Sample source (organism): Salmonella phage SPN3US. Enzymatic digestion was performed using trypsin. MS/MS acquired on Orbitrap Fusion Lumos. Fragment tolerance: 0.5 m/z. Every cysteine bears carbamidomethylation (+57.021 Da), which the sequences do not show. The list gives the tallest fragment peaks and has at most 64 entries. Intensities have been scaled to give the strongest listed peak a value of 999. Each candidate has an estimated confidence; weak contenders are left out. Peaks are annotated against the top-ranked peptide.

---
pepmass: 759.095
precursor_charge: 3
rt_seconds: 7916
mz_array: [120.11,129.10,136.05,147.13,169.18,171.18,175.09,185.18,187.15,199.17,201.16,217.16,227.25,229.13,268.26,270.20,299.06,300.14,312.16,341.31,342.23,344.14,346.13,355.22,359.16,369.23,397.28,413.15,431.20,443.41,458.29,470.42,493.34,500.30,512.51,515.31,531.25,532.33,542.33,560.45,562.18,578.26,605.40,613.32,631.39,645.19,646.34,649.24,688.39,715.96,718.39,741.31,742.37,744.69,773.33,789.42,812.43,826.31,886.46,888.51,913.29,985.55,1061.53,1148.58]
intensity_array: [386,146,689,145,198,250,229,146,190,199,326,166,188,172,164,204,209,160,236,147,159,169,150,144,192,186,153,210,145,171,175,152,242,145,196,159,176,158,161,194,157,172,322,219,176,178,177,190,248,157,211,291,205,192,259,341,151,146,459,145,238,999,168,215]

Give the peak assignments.
y_1+	175.09
y_3++	201.16
y_4+	458.29
y_5+	605.40
y_6+	718.39
y_7+	789.42
y_8+	888.51
y_9+	985.55
y_9++	493.34
y_10+	1148.58
b_2+	171.18
b_4+	431.20
b_5+	562.18
b_7+	773.33
b_8+	886.46
y_2-H2O+	270.20
b_4-H2O+	413.15
imm. F	120.11
imm. Y	136.05

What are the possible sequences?
VALM(+15.99)MPNLLQYPVALFGILR - strong or VALMM(+15.99)PNLLQYPVALFGILR - very weak
The peaks do not settle the modification site.

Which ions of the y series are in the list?
y1, y3, y4, y5, y6, y7, y8, y9 and y10.